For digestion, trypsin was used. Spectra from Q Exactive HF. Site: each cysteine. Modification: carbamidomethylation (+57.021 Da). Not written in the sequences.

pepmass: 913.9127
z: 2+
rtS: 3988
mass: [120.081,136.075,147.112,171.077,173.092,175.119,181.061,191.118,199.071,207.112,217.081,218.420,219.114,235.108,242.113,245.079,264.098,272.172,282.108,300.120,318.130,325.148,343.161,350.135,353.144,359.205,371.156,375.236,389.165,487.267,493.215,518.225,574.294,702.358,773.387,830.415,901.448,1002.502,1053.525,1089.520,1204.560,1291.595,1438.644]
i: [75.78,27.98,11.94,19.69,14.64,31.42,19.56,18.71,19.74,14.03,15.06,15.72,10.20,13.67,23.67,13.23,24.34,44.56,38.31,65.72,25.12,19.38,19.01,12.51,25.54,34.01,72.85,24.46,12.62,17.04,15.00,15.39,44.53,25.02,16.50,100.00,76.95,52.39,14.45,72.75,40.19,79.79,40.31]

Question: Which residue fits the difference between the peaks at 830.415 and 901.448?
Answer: Here the gap is 71.033, a match for alanine (A) with its residue mass of 71.037.

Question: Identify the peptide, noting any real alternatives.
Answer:
1. ESTAFSDSTAGAQSQSPR, 0.99

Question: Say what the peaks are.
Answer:
mz,ion
830.415,y8
1291.595,y13
901.448,y9
120.081,immonium F
371.156,b4-18
1089.520,y11
300.120,b3-18
1002.502,y10
272.172,y2
574.294,y5
1438.644,y14
1204.560,y12
359.205,y3
175.119,y1
318.130,b3
702.358,y6
199.071,b2-18
191.118,internal AF-28
487.267,y4
773.387,y7
518.225,b5-18
217.081,b2
173.092,internal TA
207.112,internal FS-28
235.108,internal FS
389.165,b4
350.135,internal FSD
219.114,internal AF

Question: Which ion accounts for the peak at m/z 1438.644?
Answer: The m/z 1438.644 peak is y14, meaning the last 14 residues (FSDSTAGAQSQSPR), charge 1+.

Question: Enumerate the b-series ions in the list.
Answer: b2, b3 and b4.

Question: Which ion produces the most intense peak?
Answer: Ion: y8. m/z: 830.415. Corresponds to the last 8 residues (GAQSQSPR), charge 1+.